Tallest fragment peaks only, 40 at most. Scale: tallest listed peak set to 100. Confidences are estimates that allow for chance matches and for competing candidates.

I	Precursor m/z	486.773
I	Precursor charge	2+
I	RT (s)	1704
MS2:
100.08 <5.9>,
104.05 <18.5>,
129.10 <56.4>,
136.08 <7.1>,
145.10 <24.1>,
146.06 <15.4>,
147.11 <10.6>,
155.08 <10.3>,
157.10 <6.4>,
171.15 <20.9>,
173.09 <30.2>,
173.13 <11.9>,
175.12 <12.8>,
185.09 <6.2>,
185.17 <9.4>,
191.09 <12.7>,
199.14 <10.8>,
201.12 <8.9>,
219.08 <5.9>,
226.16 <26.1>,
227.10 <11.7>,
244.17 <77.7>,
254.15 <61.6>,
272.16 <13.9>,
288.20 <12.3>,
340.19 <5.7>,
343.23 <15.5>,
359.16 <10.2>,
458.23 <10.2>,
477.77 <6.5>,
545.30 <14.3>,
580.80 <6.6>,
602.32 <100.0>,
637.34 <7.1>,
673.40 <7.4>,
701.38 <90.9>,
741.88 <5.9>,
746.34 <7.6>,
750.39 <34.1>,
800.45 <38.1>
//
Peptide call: ATVVGSDVPK
Assignment confidence: almost certain
Modified residues: none; Calculated monoisotopic mass: 971.5288 Da; Share of listed intensity explained: 74%; Bond coverage: 6 of 9; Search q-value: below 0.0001; Residues whose order the peaks leave open: A1-T2, G5-D7
Matched peaks: 602.32 [y6+], 701.38 [y7+], 244.17 [y2+], 254.15 [b3-H2O+], 129.10 [y1-H2O+], 800.45 [y8+], 173.09 [b2+], 226.16 [y2-H2O+], 145.10 [a2+], 171.15 [internal-VV-CO], 343.23 [y3+], 272.16 [b3+], 173.13 [internal-TV-CO], 199.14 [internal-VV], 147.11 [y1+], 155.08 [b2-H2O+], 359.16 [internal-VGSD], 201.12 [internal-TV], 477.77 [precursor-H2O++], 157.10 [internal-VG]

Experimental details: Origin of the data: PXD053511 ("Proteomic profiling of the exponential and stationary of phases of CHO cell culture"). Derived from Cricetulus griseus. Experimental condition: strain: CHO-K1GS (non-antibody producing); material: cell pellet; medium: CD FortiCHO with 4 mM L-glutamine; treatment: cycloheximide before harvest; dose: 100 µg/ml for 5 min; time: 96 h (exponential phase). The sample was digested using trypsin. Spectra from Orbitrap Eclipse, fragmentation method HCD.